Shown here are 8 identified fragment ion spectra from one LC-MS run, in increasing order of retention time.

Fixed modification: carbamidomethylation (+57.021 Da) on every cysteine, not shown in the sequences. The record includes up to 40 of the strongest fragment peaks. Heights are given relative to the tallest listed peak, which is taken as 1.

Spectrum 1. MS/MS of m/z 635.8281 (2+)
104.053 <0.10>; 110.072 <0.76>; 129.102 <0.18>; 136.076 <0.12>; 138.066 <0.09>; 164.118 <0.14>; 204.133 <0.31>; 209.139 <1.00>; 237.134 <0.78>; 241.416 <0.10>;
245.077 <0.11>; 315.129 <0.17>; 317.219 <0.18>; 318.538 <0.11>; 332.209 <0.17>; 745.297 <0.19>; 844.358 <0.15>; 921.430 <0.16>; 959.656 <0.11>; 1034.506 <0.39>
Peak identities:
| m/z | ion |
|---|---|
| 209.139 | a2 |
| 237.134 | b2 |
| 110.072 | immonium H |
| 1034.506 | y10 |
| 204.133 | y2 |
| 129.102 | y1-18 |
| 317.219 | y3 |
| 332.209 | b3-18 |
| 921.430 | y9 |
| 104.053 | immonium M |
What it could be:
1. HVIGETDAMIGK (0.90)
Species: Physcomitrium patens
Neutral mass: 1269.642 Da
Residues the ladder does not order: H1-V2, G4-M9, G11-K12

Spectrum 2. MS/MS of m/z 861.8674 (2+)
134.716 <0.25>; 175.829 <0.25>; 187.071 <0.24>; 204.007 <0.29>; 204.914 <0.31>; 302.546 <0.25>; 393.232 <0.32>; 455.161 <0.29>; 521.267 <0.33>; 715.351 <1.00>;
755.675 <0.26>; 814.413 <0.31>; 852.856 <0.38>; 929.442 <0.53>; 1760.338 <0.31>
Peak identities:
| m/z | ion |
|---|---|
| 715.351 | y7 |
| 929.442 | y9 |
| 852.856 | precursor-18^2 |
| 521.267 | y5 |
| 814.413 | y8 |
| 187.071 | b2 |
What it could be:
1. DATDDFEDVGHSTSAR (0.90)
Neutral mass: 1721.720 Da
Residues the ladder does not order: D1-A2, T3-E7, G10-H11, S12-R16

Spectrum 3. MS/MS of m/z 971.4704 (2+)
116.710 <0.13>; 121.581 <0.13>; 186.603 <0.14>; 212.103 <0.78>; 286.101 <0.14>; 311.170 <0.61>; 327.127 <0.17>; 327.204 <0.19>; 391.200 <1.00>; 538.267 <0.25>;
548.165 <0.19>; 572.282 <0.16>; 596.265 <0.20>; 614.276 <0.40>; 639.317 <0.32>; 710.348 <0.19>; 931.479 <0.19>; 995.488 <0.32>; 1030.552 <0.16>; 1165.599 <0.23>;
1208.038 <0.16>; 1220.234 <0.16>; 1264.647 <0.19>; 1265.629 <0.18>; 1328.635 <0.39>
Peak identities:
| m/z | ion |
|---|---|
| 391.200 | y3 |
| 212.103 | int PN |
| 311.170 | int PNV |
| 614.276 | b6 |
| 1328.635 | y12 |
| 639.317 | y5 |
| 995.488 | y9 |
| 538.267 | y4 |
| 1165.599 | y11 |
| 596.265 | b6-18 |
| 710.348 | y6 |
| 1264.647 | y12-64 |
| 327.204 | y3-64 |
| 327.127 | int DPN |
| 1030.552 | y10-64 |
| 286.101 | b3-18 |
What it could be:
1. TSDPNVYAVGDIATFPM[+15.9949]K (0.90)
Neutral mass: 1940.926 Da
Residues the ladder does not order: T1-V6, A8-V9, G10-I12, P16-K18

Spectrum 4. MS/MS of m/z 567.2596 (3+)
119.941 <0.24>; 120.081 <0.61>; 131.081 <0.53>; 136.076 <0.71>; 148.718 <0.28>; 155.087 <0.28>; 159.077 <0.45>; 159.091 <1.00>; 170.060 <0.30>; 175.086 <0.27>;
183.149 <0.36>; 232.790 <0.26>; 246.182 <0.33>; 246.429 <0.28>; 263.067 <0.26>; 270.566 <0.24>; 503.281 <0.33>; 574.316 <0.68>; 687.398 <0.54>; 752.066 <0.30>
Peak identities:
| m/z | ion |
|---|---|
| 159.091 | immonium W |
| 136.076 | immonium Y |
| 574.316 | y5 |
| 687.398 | y6 |
| 131.081 | a2 |
| 159.077 | b2 |
| 503.281 | y4 |
| 246.182 | y2 |
| 263.067 | int DM[+15.9949] |
What it could be:
1. SAWGDAYDM[+15.9949]LAEQVK (0.90)
Species: Physcomitrium patens
Neutral mass: 1698.757 Da
Residues the ladder does not order: S1-A2, W3-M9, E12-Q13, V14-K15

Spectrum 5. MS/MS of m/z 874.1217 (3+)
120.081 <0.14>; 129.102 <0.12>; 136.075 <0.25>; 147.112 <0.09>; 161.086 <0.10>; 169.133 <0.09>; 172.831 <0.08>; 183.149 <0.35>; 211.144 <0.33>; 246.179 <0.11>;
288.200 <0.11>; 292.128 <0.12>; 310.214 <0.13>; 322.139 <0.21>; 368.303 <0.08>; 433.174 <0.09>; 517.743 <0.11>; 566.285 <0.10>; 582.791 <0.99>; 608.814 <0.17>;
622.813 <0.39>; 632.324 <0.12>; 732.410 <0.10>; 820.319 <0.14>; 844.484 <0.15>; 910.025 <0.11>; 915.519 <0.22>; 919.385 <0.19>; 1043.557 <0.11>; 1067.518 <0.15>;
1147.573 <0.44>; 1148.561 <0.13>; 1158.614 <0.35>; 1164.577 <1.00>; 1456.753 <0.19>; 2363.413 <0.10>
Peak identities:
| m/z | ion |
|---|---|
| 1164.577 | y11 |
| 582.791 | y11^2 |
| 1147.573 | b11 |
| 622.813 | b12^2 |
| 183.149 | int PL-28 |
| 211.144 | int PL |
| 136.075 | immonium Y |
| 322.139 | b3 |
| 1456.753 | b14 |
| 1067.518 | y10 |
| 310.214 | int PIV |
| 632.324 | y12^2 |
| 129.102 | y1-18 |
| 246.179 | y2 |
| 517.743 | b10^2 |
| 732.410 | y7 |
| 147.112 | y1 |
| 433.174 | int PGYD |
What it could be:
1. TGYLGDKDSPLPIVPGYDCAGVVVK (0.90)
Species: Physcomitrium patens
Neutral mass: 2619.343 Da
Residues the ladder does not order: T1-Y3, L4-P10, G16-D18, C19-V23

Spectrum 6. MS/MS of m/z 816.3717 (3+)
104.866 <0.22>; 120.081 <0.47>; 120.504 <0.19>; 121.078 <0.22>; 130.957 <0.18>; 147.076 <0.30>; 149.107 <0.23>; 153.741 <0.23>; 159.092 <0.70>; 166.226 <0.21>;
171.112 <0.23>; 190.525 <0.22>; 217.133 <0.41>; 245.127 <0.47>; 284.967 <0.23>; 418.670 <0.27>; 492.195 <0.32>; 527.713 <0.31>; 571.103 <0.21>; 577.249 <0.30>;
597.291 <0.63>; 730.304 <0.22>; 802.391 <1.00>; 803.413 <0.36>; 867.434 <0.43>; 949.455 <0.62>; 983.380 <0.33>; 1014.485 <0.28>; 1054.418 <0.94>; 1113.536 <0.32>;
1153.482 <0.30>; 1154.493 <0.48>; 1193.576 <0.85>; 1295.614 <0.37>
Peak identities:
| m/z | ion |
|---|---|
| 802.391 | y7 |
| 1054.418 | b10 |
| 1193.576 | y10 |
| 159.092 | immonium W |
| 597.291 | y10^2 |
| 949.455 | y8 |
| 120.081 | immonium F |
| 245.127 | int PF |
| 217.133 | int PF-28 |
| 983.380 | b9 |
| 492.195 | b9^2 |
| 527.713 | b10^2 |
| 1153.482 | b11 |
| 577.249 | b11^2 |
| 418.670 | b8-18^2 |
| 171.112 | int AV |
What it could be:
1. HSDSGPSWEAVTPFFPDDQISK (0.90)
Species: Physcomitrium patens
Neutral mass: 2446.093 Da
Residues the ladder does not order: H1-E9, P13-F14, P16-K22

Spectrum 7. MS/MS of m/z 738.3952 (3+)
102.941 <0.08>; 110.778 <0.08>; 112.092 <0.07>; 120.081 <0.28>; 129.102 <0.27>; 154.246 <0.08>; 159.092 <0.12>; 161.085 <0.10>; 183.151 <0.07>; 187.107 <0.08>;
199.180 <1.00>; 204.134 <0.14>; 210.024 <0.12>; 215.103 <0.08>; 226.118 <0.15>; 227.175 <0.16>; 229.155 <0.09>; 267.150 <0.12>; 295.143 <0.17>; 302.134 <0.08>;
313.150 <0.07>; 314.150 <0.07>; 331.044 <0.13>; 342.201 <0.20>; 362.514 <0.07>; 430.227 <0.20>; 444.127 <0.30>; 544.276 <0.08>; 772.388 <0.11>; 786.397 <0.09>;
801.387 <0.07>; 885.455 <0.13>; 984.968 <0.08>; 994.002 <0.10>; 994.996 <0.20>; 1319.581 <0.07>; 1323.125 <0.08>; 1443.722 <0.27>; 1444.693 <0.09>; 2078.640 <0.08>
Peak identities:
| m/z | ion |
|---|---|
| 199.180 | a2 |
| 120.081 | immonium F |
| 1443.722 | y12 |
| 129.102 | y1-18 |
| 430.227 | y4 |
| 342.201 | b3 |
| 227.175 | b2 |
| 226.118 | int PQ |
| 204.134 | y2 |
| 885.455 | y8 |
| 159.092 | immonium W |
| 772.388 | y7 |
| 994.002 | y17^2 |
| 544.276 | y5 |
| 302.134 | int DVS |
| 187.107 | y2-17 |
| 215.103 | int DV |
What it could be:
1. LIDVSNKPQWFLDINPEGK (0.90)
Species: Physcomitrium patens
Neutral mass: 2212.164 Da
Residues the ladder does not order: V4-K7, P8-F11, D13-I14, P16-E17, G18-K19

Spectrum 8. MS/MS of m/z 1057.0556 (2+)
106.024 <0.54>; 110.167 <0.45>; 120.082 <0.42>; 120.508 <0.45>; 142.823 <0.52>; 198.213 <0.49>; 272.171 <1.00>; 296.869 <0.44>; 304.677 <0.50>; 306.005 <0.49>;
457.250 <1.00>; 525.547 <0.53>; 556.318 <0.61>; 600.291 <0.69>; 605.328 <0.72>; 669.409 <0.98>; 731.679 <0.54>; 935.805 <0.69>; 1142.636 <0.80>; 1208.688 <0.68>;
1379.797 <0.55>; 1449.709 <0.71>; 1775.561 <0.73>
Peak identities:
| m/z | ion |
|---|---|
| 272.171 | y2 |
| 457.250 | y4 |
| 669.409 | y6 |
| 1142.636 | y10 |
| 600.291 | b7 |
| 556.318 | y5 |
What it could be:
1. AGELSAAELENLM[+15.9949]VIVANPR (0.90)
Neutral mass: 2112.097 Da
Residues the ladder does not order: A1-A7, E8-E10, N11-V14, A17-N18, P19-R20

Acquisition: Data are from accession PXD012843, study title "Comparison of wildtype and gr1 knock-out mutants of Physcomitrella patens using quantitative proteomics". Taxonomy: Physcomitrium patens. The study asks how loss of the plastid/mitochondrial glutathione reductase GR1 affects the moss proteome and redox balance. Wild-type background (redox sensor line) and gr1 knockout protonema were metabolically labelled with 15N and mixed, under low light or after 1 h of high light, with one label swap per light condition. Sample details: material: protonema; treatment: high light; time: 1 h; mixed genotypes: wild type background (plastid roGFP2 sensor line) and gr1 knockout. Proteins were subjected to digestion with trypsin. Instrument = Q Exactive; fragmentation = HCD.